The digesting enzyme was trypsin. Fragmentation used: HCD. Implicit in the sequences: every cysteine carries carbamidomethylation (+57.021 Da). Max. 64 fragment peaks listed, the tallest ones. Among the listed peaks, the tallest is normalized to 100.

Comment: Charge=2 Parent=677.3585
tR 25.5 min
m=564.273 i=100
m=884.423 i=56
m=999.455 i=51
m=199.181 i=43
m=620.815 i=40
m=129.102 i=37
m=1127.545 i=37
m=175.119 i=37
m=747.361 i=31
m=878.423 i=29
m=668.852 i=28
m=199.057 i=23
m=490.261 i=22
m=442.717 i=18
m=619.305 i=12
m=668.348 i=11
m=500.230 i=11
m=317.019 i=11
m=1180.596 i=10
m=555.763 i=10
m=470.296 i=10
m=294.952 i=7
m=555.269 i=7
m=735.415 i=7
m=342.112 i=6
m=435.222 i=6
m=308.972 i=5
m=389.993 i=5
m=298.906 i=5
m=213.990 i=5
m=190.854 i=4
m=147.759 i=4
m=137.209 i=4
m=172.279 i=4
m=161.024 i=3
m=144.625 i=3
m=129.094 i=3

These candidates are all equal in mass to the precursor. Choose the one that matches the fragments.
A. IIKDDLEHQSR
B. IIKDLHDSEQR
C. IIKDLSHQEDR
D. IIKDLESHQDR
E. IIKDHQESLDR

E fits best.

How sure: 99%
Peak identities:
ion	m/z
y1	175.119
a2	199.181
y7²⁺	442.717
b4	470.296
y4	490.261
y8²⁺	500.230
y9-H2O²⁺	555.269
y9-NH3²⁺	555.763
y9²⁺	564.273
y5	619.305
y10²⁺	620.815
prec-H2O²⁺	668.348
prec-NH3²⁺	668.852
b6	735.415
y6	747.361
y7	884.423
y8	999.455
y9	1127.545